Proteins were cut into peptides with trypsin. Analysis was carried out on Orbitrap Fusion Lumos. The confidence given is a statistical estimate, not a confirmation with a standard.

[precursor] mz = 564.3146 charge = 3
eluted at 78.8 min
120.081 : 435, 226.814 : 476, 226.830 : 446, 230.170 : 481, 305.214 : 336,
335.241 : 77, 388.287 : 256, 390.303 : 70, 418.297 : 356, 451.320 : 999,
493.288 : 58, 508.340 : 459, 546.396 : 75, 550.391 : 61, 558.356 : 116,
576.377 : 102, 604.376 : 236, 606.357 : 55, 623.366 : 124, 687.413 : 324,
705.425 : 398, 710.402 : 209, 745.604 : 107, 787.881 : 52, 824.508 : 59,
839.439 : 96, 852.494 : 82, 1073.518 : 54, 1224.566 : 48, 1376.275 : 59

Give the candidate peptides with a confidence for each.
(tmtpro)-LWTFESDGK(tmtpro)
Confidence in the match: 0.99

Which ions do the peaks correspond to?
120.081,imm. F
305.214,intact tag
390.303,a1
418.297,b1
451.320,y1
508.340,y2
576.377,a2
604.376,b2
623.366,y3
687.413,b3-H2O
705.425,b3
710.402,y4
839.439,y5
852.494,b4

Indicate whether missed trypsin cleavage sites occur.
Missed sites: 0.

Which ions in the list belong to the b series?
b1, b2, b3 and b4.

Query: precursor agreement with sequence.
Using the theoretical m/z of 564.3147, one obtains an error of -0.2 ppm.

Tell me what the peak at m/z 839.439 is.
Ion y5 is the peak at m/z 839.439: the last 5 residues (ESDGK), charge 1+.